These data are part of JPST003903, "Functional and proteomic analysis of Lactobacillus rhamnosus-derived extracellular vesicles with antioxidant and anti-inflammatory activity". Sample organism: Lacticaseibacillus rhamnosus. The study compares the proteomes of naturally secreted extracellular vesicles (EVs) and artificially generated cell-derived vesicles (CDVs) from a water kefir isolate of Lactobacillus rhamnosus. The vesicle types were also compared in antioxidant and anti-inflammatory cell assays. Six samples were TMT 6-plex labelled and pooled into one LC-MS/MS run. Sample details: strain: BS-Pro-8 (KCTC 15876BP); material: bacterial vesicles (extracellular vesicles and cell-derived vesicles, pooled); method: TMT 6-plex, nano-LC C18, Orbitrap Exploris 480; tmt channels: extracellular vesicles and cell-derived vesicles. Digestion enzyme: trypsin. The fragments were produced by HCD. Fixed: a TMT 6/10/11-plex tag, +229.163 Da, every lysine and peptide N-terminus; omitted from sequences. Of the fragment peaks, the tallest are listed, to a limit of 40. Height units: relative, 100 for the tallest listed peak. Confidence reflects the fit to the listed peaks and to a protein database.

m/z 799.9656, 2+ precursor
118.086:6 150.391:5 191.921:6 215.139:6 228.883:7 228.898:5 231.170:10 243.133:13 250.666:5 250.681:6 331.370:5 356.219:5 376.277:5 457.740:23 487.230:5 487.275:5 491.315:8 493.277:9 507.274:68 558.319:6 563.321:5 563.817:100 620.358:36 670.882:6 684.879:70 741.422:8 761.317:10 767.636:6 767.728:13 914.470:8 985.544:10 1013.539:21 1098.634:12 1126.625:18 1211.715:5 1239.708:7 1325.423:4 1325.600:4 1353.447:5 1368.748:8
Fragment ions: 118.086 (y1 +V) | 231.170 (y2 +L) | 558.319 (b3 +RGD) | 914.470 (b7) | 457.740 (b7²⁺) | 1013.539 (b8 +V) | 507.274 (b8²⁺) | 1126.625 (b9 +I) | 563.817 (b9²⁺) | 1239.708 (b10 +I) | 620.358 (b10²⁺) | 1368.748 (b11 +E) | 684.879 (b11²⁺) | 741.422 (b12²⁺ +L) | 985.544 (a8) | 1098.634 (a9) | 1211.715 (a10) | 215.139 (internal-IE-CO) | 243.133 (internal-IE) | 356.219 (internal-IIE)
Possible peptides:
1. RGDGAPMVIIELV | 99%
Elemental formula: C68[13C]4H124N17[15N]O20S
Mass error: +6.4 ppm
Cleavages seen: 7 of 12
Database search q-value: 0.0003
Protein match: Large ribosomal subunit protein bL17 (rplQ, A0A0D6U9Y8)
Organism: Lacticaseibacillus rhamnosus
Observed mass: 1597.917 Da
Residues the ladder does not order: R1-D3, G4-M7